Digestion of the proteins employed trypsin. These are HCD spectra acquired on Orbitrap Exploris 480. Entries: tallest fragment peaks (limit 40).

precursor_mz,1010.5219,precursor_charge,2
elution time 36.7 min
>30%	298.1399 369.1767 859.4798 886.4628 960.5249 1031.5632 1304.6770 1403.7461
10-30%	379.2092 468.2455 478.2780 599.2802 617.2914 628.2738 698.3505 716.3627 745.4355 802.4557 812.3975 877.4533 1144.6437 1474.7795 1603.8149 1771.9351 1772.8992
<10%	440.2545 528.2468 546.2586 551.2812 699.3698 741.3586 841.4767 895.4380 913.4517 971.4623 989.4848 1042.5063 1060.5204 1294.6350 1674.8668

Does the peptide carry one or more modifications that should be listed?
Yes, it has carbamidomethylation on C8.

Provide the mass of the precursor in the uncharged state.
Using (m/z − 1.00728) × 2, the mass is 2019.029 Da.

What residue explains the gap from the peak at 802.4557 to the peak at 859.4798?
Between the peaks lies a gap of 57.0241, matching glycine (G), for which the residue mass is 57.0215.

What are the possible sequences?
1. TFPAEAVC(+57.02)LATGGPGIVFGR	almost certain, 99%

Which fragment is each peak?
y3+ 379.2092
y4+ 478.2780
y7+ 745.4355
y8+ 802.4557
y9+ 859.4798
y10+ 960.5249
y11+ 1031.5632
y12+ 1144.6437
y13+ 1304.6770
y14+ 1403.7461
y15+ 1474.7795
y16+ 1603.8149
y17+ 1674.8668
y18+ 1771.9351
y18++ 886.4628
b5+ 546.2586
b6+ 617.2914
b7+ 716.3627
b9+ 989.4848
b10+ 1060.5204
y18-H2O++ 877.4533
b5-H2O+ 528.2468
b6-H2O+ 599.2802
b7-H2O+ 698.3505
b9-H2O+ 971.4623
b10-H2O+ 1042.5063
int(PAE) 298.1399
int(PAEA) 369.1767
int(PAEAV) 468.2455
int(PAEAVC(+57.02)) 628.2738

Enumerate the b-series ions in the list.
b5, b6, b7, b9 and b10.

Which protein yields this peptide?
succinate dehydrogenase (sdhA, Q1D6J1), residues 188 to 207.

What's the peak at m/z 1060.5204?
The peak at m/z 1060.5204 is the ion b10+, which here means the first 10 residues (TFPAEAVCLA), charge 1+.

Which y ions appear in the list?
y3, y4, y7, y8, y9, y10, y11, y12, y13, y14, y15, y16, y17 and y18.